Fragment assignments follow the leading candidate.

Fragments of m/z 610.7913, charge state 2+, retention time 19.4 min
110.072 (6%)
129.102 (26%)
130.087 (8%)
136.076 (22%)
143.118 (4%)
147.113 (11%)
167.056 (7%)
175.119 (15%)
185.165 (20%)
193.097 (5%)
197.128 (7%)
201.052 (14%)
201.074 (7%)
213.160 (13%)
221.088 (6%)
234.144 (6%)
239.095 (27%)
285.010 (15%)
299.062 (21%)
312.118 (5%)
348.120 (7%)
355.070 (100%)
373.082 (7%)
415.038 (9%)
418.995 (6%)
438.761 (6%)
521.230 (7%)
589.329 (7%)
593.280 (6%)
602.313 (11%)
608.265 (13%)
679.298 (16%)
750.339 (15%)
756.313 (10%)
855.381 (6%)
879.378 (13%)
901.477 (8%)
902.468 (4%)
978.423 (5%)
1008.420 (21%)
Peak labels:
| m/z | ion |
|---|---|
| 175.119 | y1 |
| 185.165 | a2 |
| 213.160 | b2 |
| 521.230 | y5 |
| 608.265 | y6 |
| 679.298 | y7 |
| 750.339 | y8 |
| 879.378 | y9 |
| 1008.420 | y10 |
Matches: {"VLEEAASSSGDR": "99%"}
Mods: none
Precursor mass error: -0.0 ppm
Backbone bonds with an ion: 7 of 11
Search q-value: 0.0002
Stretches of unproven order: V1-L2, S8-D11

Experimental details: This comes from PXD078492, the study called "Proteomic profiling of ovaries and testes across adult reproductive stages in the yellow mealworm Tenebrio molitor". The sample under study is from Tenebrio molitor. Proteins were proteolysed with trypsin. MS/MS on Q Exactive HF, fragmentation by HCD.